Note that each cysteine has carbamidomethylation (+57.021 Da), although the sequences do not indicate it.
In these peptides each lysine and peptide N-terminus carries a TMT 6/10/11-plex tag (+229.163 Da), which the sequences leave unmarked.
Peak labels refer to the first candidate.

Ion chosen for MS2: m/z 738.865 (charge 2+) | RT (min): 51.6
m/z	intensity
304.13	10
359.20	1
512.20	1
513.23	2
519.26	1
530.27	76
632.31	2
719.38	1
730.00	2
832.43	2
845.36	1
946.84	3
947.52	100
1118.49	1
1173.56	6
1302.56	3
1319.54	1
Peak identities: 947.52 -> b6, 530.27 -> y4, 304.13 -> y2, 1173.56 -> b8, 1302.56 -> b9, 513.23 -> y4-NH3, 832.43 -> b5, 632.31 -> b3, 719.38 -> b4, 359.20 -> b1, 519.26 -> b2, 1118.49 -> y9, 845.36 -> y7, 512.20 -> y4-H2O
Match: ECLSLDPEER
Confidence: confident
Alternatives: none in contention
Modified residues: only the fixed ones; Molecular formula: C58[13C]4H102N15[15N]O23S; Matched intensity: 98%; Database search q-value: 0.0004; Species: Homo sapiens; Order not fixed by the main ion series: P7-E8

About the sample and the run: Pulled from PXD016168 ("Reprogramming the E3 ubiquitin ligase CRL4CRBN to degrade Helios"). The biological source of the sample is Homo sapiens. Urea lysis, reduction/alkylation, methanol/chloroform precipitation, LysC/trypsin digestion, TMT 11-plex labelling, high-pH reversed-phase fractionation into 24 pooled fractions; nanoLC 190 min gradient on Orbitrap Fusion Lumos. Sample conditions: run type: fraction series; strain: Jurkat; material: cells; health: T-cell acute lymphoblastic leukemia cell line; time: 4 hours; tmt channels: vehicle (DMSO) x3, ALV1 1 µM, ALV2 1 µM; fraction: 2. Enzyme: trypsin. How were the spectra acquired? On Orbitrap Fusion Lumos, using CID. Fragments were measured at unit resolution, so match them within 0.5 m/z.